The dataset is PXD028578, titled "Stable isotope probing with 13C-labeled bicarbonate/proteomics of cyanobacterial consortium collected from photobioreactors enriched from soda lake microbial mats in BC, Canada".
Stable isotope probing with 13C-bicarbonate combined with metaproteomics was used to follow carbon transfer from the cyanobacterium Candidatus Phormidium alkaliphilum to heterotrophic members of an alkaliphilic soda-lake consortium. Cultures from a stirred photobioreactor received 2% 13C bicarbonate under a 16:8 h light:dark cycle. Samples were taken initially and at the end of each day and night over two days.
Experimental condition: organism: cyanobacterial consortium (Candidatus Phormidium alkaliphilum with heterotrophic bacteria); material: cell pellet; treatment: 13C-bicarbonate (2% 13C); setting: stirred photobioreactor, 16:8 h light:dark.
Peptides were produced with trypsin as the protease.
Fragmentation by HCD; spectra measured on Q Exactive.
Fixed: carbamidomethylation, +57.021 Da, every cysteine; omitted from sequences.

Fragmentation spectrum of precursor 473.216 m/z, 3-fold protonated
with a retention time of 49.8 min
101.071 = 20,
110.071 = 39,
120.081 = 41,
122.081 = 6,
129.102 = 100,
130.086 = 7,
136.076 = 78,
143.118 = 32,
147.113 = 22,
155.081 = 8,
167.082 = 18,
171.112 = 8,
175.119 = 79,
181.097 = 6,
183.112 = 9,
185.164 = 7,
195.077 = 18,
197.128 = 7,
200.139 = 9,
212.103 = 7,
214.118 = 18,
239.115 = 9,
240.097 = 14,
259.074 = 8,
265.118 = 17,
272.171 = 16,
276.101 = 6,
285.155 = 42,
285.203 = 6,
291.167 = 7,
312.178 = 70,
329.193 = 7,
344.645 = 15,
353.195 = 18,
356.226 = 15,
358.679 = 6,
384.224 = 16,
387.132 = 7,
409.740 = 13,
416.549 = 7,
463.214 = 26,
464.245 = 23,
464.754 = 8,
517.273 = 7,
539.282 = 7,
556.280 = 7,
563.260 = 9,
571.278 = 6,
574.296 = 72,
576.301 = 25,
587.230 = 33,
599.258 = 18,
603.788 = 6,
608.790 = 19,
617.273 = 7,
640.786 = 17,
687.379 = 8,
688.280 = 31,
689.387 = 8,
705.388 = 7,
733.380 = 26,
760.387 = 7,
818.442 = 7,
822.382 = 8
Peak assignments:
ion	m/z
a1+	101.071
imm. H	110.071
y1+	175.119
b2-CH4SO+	212.103
b2-NH3+	259.074
b2+	276.101
y2+	312.178
y5++	344.645
b3-NH3+	387.132
y9-NH3++	563.260
y4+	587.230
b5-H2O+	599.258
b5+	617.273
y5+	688.280
Best match: QM[Oxidation]QVNITCDHR
Match confidence: very strong
Modified residues: oxidation on M2
Elemental formula: C55H92N20O20S2
Explained intensity: 28%
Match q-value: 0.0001
Precursor neutral mass: 1416.626 Da